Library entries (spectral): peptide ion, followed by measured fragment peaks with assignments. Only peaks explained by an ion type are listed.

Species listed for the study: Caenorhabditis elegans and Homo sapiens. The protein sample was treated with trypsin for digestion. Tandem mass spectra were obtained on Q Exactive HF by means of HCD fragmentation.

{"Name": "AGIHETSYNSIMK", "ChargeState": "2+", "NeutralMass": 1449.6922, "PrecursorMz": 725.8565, "peaks": [[101.071,999,"a2"],[104.053,1498,"M immonium"],[110.072,10000,"H immonium"],[129.102,5342,"y1-H2O"],[130.086,3469,"y1-NH3"],[136.076,4180,"Y immonium"],[147.113,6851,"y1"],[183.113,1373,"internal SI-H2O"],[201.124,3770,"internal SI"],[239.114,1186,"internal HE-CO"],[251.148,1115,"internal IH"],[267.109,2798,"internal HE"],[278.153,5396,"y2"],[351.213,2405,"a4"],[379.210,2927,"b4"],[508.252,2126,"b5"],[521.733,1373,"b10-H2O 2+"],[605.283,4165,"y10 2+"],[716.848,1060,"p-H2O 2+"],[842.404,1039,"y7"],[859.400,1284,"b8"],[943.457,2734,"y8"],[1042.455,1931,"b10-H2O"],[1072.499,2800,"y9"]]}
Est. probability: 99%

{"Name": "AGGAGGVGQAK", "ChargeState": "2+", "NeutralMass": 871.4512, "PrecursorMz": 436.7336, "peaks": [[72.082,867,"V immonium"],[84.045,532,"Q-NH3 immonium"],[84.081,911,"K-NH3 immonium"],[101.071,3752,"a2"],[129.066,7532,"b2"],[129.103,1482,"y1-H2O"],[130.087,750,"y1-NH3"],[147.113,1864,"y1"],[158.093,998,"a3"],[186.088,10000,"b3"],[214.119,635,"internal GGV"],[218.150,2165,"y2"],[229.130,2920,"a4"],[243.108,958,"internal GGAG"],[257.124,1098,"b4"],[285.154,603,"internal VGQ"],[329.185,548,"y3-NH3"],[403.230,4528,"y4"],[470.235,601,"b7"],[502.299,755,"y5"],[559.320,1934,"y6"],[616.342,7405,"y7"],[687.383,1092,"y8"],[744.401,1008,"y9"],[801.417,879,"y10"]]}
Est. probability: 99%